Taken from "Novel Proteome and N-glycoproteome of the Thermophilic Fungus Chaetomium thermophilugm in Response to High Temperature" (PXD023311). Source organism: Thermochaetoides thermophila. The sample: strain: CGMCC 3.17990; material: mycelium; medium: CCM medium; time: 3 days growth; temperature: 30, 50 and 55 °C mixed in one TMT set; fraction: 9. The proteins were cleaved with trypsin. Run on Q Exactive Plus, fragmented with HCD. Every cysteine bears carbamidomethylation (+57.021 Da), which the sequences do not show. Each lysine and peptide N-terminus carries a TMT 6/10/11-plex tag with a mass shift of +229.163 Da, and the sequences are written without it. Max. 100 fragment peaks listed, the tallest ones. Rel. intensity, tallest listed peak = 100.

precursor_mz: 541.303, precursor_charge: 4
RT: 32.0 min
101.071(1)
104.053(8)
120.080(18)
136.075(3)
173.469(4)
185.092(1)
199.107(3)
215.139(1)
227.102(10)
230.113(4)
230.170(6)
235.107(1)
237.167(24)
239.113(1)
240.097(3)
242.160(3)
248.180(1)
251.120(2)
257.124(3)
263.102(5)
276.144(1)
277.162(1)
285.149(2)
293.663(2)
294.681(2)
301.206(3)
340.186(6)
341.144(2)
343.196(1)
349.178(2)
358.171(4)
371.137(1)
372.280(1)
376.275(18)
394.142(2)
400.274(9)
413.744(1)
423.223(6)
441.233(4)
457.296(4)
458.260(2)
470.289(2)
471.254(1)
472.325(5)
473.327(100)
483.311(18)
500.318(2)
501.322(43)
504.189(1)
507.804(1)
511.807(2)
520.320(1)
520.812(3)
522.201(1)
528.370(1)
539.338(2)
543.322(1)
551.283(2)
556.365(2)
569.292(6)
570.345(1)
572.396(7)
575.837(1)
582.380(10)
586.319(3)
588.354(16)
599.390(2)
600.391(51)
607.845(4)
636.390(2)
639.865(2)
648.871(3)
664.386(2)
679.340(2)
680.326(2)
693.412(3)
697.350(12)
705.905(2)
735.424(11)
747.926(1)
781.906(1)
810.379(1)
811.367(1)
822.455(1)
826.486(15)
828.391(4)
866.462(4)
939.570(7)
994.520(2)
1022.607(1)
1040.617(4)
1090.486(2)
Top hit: AVTVPELTQQMFDPK
Chance of being right: 99%
Mods: only the fixed ones
Theoretical neutral mass: 2161.1859 Da
Matched intensity: 81%
Backbone bonds with an ion: 13 of 14
From protein: Tubulin beta chain (CTHT_0041050, G0SA54)
Taxon: Chaetomium thermophilum
Precursor neutral mass: 2161.183 Da
Peak assignments:
376.275 → y1
473.327 → y2
237.167 → y2++
588.354 → y3
294.681 → y3++
735.424 → y4
866.462 → y5
994.520 → y6
781.906 → y11++
301.206 → b1
400.274 → b2
501.322 → b3
600.391 → b4
826.486 → b6
939.570 → b7
1040.617 → b8
570.345 → y3-H2O
483.311 → b3-H2O
582.380 → b4-H2O
1022.607 → b8-H2O
372.280 → a2
572.396 → a4
199.107 → internal PE-CO
215.139 → internal LT
227.102 → internal PE
230.113 → internal TQ
235.107 → internal FD-CO
257.124 → internal QQ
263.102 → internal FD
340.186 → internal PEL
343.196 → internal LTQ
358.171 → internal TQQ
394.142 → internal MFD
441.233 → internal PELT
471.254 → internal LTQQ
522.201 → internal QMFD
569.292 → internal PELTQ
697.350 → internal PELTQQ
101.071 → Imm-Q
104.053 → Imm-M
120.080 → Imm-F
230.170 → whole tag